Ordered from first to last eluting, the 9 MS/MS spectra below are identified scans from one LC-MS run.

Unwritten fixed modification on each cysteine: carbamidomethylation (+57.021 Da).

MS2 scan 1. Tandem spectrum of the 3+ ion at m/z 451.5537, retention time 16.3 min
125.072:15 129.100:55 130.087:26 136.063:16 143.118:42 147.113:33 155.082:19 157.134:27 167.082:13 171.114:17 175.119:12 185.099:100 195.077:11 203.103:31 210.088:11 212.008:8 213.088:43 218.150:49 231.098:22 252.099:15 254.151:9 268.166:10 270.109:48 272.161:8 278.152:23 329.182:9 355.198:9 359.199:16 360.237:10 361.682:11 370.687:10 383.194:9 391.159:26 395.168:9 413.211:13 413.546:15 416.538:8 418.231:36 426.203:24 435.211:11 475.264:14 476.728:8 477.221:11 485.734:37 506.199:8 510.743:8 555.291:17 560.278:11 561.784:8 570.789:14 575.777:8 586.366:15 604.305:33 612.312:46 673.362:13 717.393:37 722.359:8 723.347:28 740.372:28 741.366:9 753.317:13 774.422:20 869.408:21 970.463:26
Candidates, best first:
1) DPGLTEQGHAEAK, probability 0.99
Monoisotopic mass: 1351.6368 Da
Fragment ions: y(1) at 147.11, y(2) at 218.15, y(4) at 418.23, y(5) at 555.29, y(5)++ at 278.15, y(6) at 612.31, y(7) at 740.37, y(7)++ at 370.69, y(8) at 869.41, y(8)++ at 435.21, y(9) at 970.46, y(9)++ at 485.73, y(11)++ at 570.79, y(12)+++ at 413.21, b(2) at 213.09, b(3) at 270.11, b(4) at 383.19, y(1)-NH3 at 130.09, y(3)-H2O at 329.18, y(7)-H2O at 722.36, y(7)-NH3 at 723.35, y(7)-H2O++ at 361.68, y(8)-H2O++ at 426.20, y(9)-H2O++ at 476.73, y(9)-NH3++ at 477.22, y(11)-H2O++ at 561.78, b(2)-H2O at 195.08, b(3)-H2O at 252.10, a(4) at 355.20, internal-GL-CO at 143.12, internal-PG at 155.08, internal-GL at 171.11, internal-TE-CO at 203.10, internal-TE at 231.10, internal-GLT-H2O at 254.15, internal-PGL at 268.17, internal-GLT at 272.16, internal-GHAE at 395.17, y(12)+++ isotope at 413.55

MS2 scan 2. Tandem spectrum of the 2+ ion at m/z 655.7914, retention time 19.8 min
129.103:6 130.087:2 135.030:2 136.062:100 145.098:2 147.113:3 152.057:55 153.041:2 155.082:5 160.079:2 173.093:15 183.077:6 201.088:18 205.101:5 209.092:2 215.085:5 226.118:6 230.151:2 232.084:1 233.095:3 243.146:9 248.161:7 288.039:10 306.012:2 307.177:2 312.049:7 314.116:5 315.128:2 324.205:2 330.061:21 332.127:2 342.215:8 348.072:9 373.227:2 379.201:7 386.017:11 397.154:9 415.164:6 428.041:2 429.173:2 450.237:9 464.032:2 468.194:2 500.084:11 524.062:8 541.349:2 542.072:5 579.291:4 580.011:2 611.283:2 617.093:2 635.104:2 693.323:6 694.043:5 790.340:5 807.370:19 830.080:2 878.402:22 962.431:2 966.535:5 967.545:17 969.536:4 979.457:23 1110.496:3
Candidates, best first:
1) EAMTANNEAMTK, probability 0.99
Monoisotopic mass: 1309.5642 Da
Fragment ions: y(1) at 147.11, y(2) at 248.16, y(3) at 379.20, y(4) at 450.24, y(5) at 579.29, y(6) at 693.32, y(7) at 807.37, y(8) at 878.40, y(9) at 979.46, y(10) at 1110.50, b(2) at 201.09, b(3) at 332.13, y(1)-H2O at 129.10, y(1)-NH3 at 130.09, y(2)-H2O at 230.15, y(7)-NH3 at 790.34, y(9)-NH3 at 962.43, b(2)-H2O at 183.08, b(3)-H2O at 314.12, b(4)-H2O at 415.16, a(2) at 173.09, internal-NEA at 315.13, internal-ANNE at 429.17

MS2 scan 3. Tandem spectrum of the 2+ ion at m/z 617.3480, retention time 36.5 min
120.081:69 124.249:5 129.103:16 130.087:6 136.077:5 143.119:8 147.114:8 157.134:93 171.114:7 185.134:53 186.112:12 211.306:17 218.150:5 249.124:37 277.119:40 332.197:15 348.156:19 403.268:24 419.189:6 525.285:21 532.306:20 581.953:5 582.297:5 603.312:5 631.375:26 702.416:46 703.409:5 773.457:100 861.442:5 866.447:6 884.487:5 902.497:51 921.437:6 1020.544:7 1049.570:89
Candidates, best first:
1) AIFEAAVEAGKK, probability 0.99
Monoisotopic mass: 1232.6765 Da
Fragment ions: y(1) at 147.11, y(4) at 403.27, y(5) at 532.31, y(6) at 631.38, y(7) at 702.42, y(8) at 773.46, y(9) at 902.50, y(10) at 1049.57, y(10)++ at 525.29, b(3) at 332.20, b(6) at 603.31, y(1)-H2O at 129.10, y(1)-NH3 at 130.09, y(9)-H2O at 884.49, a(2) at 157.13, internal-AV-CO at 143.12, internal-AV at 171.11, internal-FE-CO at 249.12, internal-FE at 277.12, internal-FEA at 348.16, Imm-F at 120.08

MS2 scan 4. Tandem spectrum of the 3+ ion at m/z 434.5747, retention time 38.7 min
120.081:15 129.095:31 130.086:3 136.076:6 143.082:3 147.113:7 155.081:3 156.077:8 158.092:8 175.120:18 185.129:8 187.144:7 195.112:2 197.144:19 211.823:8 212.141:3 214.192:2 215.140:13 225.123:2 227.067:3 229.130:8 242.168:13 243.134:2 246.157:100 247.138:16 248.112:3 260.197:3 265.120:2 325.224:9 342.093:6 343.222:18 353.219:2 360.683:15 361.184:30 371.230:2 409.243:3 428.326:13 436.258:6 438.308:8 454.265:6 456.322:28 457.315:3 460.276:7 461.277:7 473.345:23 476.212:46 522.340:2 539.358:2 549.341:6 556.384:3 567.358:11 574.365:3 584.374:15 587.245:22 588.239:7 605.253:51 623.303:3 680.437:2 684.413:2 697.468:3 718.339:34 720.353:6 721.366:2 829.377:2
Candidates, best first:
1) KITLQLEDDAR, probability 0.99
Monoisotopic mass: 1300.6987 Da
Fragment ions: y(1) at 175.12, y(2) at 246.16, y(3) at 361.18, y(4) at 476.21, y(5) at 605.25, y(6) at 718.34, b(4) at 456.32, b(5) at 584.37, b(6) at 697.47, y(1)-NH3 at 158.09, y(2)-NH3 at 229.13, y(5)-H2O at 587.25, y(7)-NH3 at 829.38, b(3)-H2O at 325.22, b(4)-H2O at 438.31, b(5)-NH3 at 567.36, b(6)-NH3 at 680.44, a(2) at 214.19, a(4) at 428.33, a(5) at 556.38, internal-IT-CO at 187.14, internal-IT at 215.14, internal-LE-H2O at 225.12, internal-LE at 243.13

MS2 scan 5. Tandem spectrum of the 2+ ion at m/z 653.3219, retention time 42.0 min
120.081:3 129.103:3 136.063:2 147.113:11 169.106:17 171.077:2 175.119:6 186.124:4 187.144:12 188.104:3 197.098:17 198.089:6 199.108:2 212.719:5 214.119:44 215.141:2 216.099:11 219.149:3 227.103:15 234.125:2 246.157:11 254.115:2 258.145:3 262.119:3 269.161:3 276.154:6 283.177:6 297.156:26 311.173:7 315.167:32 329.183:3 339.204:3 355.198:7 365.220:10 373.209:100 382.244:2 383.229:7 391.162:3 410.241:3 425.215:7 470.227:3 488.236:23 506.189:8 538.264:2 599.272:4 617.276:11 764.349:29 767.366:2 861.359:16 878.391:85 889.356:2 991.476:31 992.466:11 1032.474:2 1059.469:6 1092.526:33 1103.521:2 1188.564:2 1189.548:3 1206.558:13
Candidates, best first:
1) VNTINFEDPEK, probability 0.99
Monoisotopic mass: 1304.6248 Da
Fragment ions: y(1) at 147.11, y(2) at 276.15, y(3) at 373.21, y(4) at 488.24, y(5) at 617.28, y(6) at 764.35, y(7) at 878.39, y(8) at 991.48, y(9) at 1092.53, y(10) at 1206.56, b(2) at 214.12, b(3) at 315.17, y(1)-H2O at 129.10, y(2)-H2O at 258.15, y(3)-H2O at 355.20, y(4)-H2O at 470.23, y(5)-H2O at 599.27, y(7)-NH3 at 861.36, y(10)-H2O at 1188.56, y(10)-NH3 at 1189.55, b(3)-H2O at 297.16, b(4)-H2O at 410.24, a(2) at 186.12, internal-TI-CO at 187.14, internal-NT-CO at 188.10, internal-NT-H2O at 198.09, internal-PE-CO at 199.11, internal-TI at 215.14, internal-NT at 216.10, internal-PE at 227.10, internal-NF-CO at 234.13, internal-NF at 262.12, internal-NTI-H2O at 311.17, internal-NTI at 329.18, internal-NFE at 391.16, internal-NFED at 506.19, Imm-F at 120.08

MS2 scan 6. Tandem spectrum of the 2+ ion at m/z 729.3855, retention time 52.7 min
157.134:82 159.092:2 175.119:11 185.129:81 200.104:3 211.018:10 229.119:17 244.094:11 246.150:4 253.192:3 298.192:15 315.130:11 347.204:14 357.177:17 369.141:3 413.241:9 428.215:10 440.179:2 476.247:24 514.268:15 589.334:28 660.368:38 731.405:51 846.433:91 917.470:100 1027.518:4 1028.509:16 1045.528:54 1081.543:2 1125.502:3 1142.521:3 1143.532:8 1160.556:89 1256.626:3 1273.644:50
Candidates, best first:
1) AILDQADAALETAR, probability 0.99
Monoisotopic mass: 1456.7522 Da
Fragment ions: y(1) at 175.12, y(3) at 347.20, y(4) at 476.25, y(5) at 589.33, y(6) at 660.37, y(7) at 731.41, y(8) at 846.43, y(9) at 917.47, y(10) at 1045.53, y(11) at 1160.56, y(12) at 1273.64, b(2) at 185.13, b(4) at 413.24, y(10)-H2O at 1027.52, y(10)-NH3 at 1028.51, y(10)-H2O++ at 514.27, y(11)-NH3 at 1143.53, a(2) at 157.13, internal-QA at 200.10, internal-LD at 229.12, internal-DQ at 244.09, internal-DQA at 315.13, internal-LDQ at 357.18, internal-LDQA at 428.22

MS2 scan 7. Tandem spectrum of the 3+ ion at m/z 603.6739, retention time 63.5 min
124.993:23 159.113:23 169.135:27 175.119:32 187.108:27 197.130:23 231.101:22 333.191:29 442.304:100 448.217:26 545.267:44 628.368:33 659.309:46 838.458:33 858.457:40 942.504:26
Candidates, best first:
1) LPDQVTLAITEADPVVK, probability 0.90
Monoisotopic mass: 1807.9931 Da
Fragment ions: y(4) at 442.30, y(6) at 628.37, y(8) at 858.46, b(8) at 838.46
Likely also present: SVVEQAAIAGLLNPDASR, charge 3, m/z 604.33; its peaks: y(1) at 175.12, b(2) at 187.11, y(3) at 333.19, y(4) at 448.22, y(5) at 545.27, y(6) at 659.31, y(9) at 942.50

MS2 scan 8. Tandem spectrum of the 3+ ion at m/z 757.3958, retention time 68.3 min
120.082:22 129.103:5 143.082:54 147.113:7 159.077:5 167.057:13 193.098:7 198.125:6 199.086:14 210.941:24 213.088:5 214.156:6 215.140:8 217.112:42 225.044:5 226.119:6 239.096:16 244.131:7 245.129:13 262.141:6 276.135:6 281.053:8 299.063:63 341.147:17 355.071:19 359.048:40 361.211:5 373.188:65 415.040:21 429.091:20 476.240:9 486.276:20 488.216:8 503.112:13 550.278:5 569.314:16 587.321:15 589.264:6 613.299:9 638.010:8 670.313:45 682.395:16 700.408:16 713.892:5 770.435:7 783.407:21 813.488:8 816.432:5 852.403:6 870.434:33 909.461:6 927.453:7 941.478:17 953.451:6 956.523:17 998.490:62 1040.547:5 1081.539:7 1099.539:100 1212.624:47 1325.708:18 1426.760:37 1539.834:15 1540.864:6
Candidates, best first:
1) AATDPFQITLITGASLGHDVDK, probability 0.99
Monoisotopic mass: 2269.1590 Da
Fragment ions: y(1) at 147.11, y(2) at 262.14, y(3) at 361.21, y(4) at 476.24, y(5) at 613.30, y(6) at 670.31, y(7) at 783.41, y(8) at 870.43, y(9) at 941.48, y(10) at 998.49, y(11) at 1099.54, y(11)++ at 550.28, y(12) at 1212.62, y(13) at 1325.71, y(14) at 1426.76, y(14)++ at 713.89, y(15) at 1539.83, y(15)++ at 770.44, y(18)++ at 956.52, b(2) at 143.08, b(3) at 244.13, y(1)-H2O at 129.10, y(11)-H2O at 1081.54, b(3)-H2O at 226.12, b(4)-H2O at 341.15, b(9)-H2O at 927.45, b(10)-H2O at 1040.55, internal-TG at 159.08, internal-DP at 213.09, internal-IT at 215.14, internal-PF at 245.13, internal-FQ at 276.14, internal-PFQ at 373.19, internal-PFQI at 486.28, internal-DPFQ at 488.22, internal-PFQIT at 587.32, internal-PFQITL at 700.41, Imm-F at 120.08

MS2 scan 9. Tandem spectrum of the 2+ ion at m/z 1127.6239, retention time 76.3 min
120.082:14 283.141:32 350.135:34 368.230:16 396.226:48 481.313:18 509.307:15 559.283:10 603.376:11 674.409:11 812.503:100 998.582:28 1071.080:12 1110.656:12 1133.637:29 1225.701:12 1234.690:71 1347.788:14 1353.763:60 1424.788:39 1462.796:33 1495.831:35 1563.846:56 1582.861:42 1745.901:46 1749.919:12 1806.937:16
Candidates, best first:
1) LPGGAIYSAAGANLWPAATAILR, probability 0.90
Monoisotopic mass: 2253.2270 Da
Fragment ions: y(8) at 812.50, y(9) at 998.58, y(11) at 1225.70, y(13) at 1353.76, y(14) at 1424.79, y(15) at 1495.83, y(16) at 1582.86, y(17) at 1745.90, y(22)++ at 1071.08, b(5) at 396.23, b(6) at 509.31, a(5) at 368.23, a(6) at 481.31, internal-PGGA at 283.14, internal-PGGAIY at 559.28
Likely also present: FSDVGWTDITSTTAVATEILK, charge 2, m/z 1128.08; its peaks: b(3) at 350.14, y(6) at 674.41, y(11) at 1133.64, y(12) at 1234.69, y(14) at 1462.80, y(15) at 1563.85, y(16) at 1749.92, y(17) at 1806.94

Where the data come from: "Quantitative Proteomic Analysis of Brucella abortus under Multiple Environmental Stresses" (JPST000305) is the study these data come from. The sample was obtained from Brucella abortus. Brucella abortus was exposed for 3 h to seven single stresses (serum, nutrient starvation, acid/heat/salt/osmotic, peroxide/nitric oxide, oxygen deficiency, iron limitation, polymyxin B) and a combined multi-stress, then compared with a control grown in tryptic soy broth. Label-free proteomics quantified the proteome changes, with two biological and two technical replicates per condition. Recorded for this sample: strain: 104-M; material: cells. The sample was digested using trypsin. Instrument for these spectra: Q Exactive.